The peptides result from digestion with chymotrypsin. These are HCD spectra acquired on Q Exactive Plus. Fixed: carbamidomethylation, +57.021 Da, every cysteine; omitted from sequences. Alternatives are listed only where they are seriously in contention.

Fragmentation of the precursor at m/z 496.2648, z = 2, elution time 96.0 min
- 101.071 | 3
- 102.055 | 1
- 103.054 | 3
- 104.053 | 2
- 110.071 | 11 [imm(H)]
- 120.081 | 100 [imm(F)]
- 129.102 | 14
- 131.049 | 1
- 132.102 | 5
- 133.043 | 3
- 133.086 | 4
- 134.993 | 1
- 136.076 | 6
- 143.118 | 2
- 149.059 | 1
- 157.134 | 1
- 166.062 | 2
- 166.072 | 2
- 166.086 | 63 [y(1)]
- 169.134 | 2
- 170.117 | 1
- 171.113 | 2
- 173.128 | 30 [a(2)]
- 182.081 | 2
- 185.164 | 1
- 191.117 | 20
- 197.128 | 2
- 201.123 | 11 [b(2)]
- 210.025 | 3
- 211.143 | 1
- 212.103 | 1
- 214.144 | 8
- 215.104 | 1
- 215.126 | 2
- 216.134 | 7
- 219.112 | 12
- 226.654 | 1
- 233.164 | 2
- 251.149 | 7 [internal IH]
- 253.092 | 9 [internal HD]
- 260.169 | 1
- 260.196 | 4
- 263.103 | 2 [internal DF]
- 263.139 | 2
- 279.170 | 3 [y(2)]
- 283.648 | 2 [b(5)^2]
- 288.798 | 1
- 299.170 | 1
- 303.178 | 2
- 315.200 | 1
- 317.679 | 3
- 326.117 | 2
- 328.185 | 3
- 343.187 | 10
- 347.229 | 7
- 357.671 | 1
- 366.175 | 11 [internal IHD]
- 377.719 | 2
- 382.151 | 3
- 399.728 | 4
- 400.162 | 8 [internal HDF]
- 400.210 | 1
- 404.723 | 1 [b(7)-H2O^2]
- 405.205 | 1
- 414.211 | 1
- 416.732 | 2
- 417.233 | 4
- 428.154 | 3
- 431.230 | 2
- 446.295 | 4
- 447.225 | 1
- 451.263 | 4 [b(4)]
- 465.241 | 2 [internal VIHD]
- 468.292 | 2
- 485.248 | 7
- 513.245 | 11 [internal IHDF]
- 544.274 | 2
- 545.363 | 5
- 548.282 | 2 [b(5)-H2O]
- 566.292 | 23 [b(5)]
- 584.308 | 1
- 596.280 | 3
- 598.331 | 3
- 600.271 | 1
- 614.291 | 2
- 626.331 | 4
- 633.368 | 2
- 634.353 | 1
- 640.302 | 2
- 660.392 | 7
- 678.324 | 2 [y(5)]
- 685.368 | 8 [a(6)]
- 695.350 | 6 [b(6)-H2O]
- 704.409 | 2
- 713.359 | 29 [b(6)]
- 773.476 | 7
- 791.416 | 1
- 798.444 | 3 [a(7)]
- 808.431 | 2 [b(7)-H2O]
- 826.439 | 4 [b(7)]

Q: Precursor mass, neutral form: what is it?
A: The value is 990.515 Da, the product of (m/z − 1.00728) and 2.

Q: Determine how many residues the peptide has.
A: 8 residues long.

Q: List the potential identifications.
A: {"TVIHDFLF": "secure"}
Apparently also in the isolation window: AFLDVVSKL (2+, m/z 496.29): y(1) 132.102, b(2) 219.112, y(2) 260.196, y(3) 347.229, y(4) 446.295, b(4) 447.225, y(5) 545.363, y(6) 660.392, y(7) 773.476